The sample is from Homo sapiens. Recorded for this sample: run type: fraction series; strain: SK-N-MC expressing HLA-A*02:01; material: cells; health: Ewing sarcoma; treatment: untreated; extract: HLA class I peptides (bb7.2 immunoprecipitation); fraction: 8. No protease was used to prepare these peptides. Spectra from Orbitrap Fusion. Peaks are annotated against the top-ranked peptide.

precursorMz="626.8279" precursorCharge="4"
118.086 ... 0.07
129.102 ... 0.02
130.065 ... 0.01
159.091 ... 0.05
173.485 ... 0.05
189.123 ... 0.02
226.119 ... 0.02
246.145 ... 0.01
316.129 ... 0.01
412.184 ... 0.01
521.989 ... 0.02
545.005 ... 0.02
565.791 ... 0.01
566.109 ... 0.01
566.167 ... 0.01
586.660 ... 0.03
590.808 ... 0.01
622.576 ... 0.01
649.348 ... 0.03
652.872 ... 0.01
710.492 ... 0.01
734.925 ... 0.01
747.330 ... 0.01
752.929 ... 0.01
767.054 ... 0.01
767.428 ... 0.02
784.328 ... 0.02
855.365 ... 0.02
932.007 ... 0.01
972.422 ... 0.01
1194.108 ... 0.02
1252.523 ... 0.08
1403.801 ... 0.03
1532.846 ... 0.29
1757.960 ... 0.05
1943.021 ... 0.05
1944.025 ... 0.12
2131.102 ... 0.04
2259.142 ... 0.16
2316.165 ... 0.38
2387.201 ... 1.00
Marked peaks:
y1 +V	118.086
y2 +A	189.123
y3 +G	246.145
y7	747.330
b12++	652.872
b13 +V	1403.801
b14 +E	1532.846
b16 +PQ	1757.960
b16+++	586.660
b18 +GE	1944.025
b20 +WE	2259.142
b21 +G	2316.165
b22 +A	2387.201
b22++	1194.108
p-NH3++++	622.576
int(PQ)	226.119
int(EW)	316.129
int(EPQG)	412.184
imm. W	159.091
Assignment: SM(+15.99)KKVKKVTNGSVEPQGEWEGAV (90%)
Molecular formula: C108H178N30O36S | Explained intensity: 82% | Organism: Homo sapiens | Neutral mass: 2503.282 Da | Residues whose order the peaks leave open: S1-S12, P15-Q16, G17-E18, W19-E20